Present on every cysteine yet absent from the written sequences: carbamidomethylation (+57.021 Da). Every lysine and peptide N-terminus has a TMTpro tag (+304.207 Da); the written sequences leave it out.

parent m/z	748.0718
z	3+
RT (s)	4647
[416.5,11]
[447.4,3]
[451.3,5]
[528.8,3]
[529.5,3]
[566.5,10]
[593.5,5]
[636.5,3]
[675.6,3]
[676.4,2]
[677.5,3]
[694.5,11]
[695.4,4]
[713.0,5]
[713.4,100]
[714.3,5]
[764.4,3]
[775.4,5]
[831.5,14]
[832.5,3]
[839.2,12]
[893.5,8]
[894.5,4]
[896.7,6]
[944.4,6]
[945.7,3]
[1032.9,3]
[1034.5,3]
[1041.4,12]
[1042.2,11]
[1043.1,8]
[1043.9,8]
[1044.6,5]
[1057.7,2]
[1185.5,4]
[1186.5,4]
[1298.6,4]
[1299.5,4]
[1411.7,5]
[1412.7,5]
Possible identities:
1. MSIQEYELIHQDK (prob. 0.99)
Formula: C87[13C]14H162N20[15N]4O30S
Error: -1.1 ppm
Taxon: Mus musculus
Fragment matches: y(4)++ = 416.5, y(1) = 451.3, b(6)++ = 528.8, y(6)++ = 529.5, y(2) = 566.5, b(7)++ = 593.5, y(8)++ = 675.6, y(3)-NH3 = 677.5, y(3) = 694.5, y(3) isotope = 695.4, b(4) = 764.4, y(4) = 831.5, y(4) isotope = 832.5, b(11)++ = 839.2, b(5) = 893.5, b(5) isotope = 894.5, b(12)++ = 896.7, y(5) = 944.4, y(6) = 1057.7, b(7) = 1185.5, b(7) isotope = 1186.5, b(8) = 1298.6, b(8) isotope = 1299.5, b(9) = 1411.7, b(9) isotope = 1412.7

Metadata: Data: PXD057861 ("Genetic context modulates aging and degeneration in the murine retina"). organism=Mus musculus. Recorded for this sample: material: retina; mixed conditions: nine mouse strains at 4, 12 and 18 months, both sexes, plus pooled carrier channel. Peptides were produced with trypsin as the protease. Fragmentation by CID; spectra measured on Orbitrap Eclipse. Fragments were measured at unit resolution, so match them within 0.5 m/z.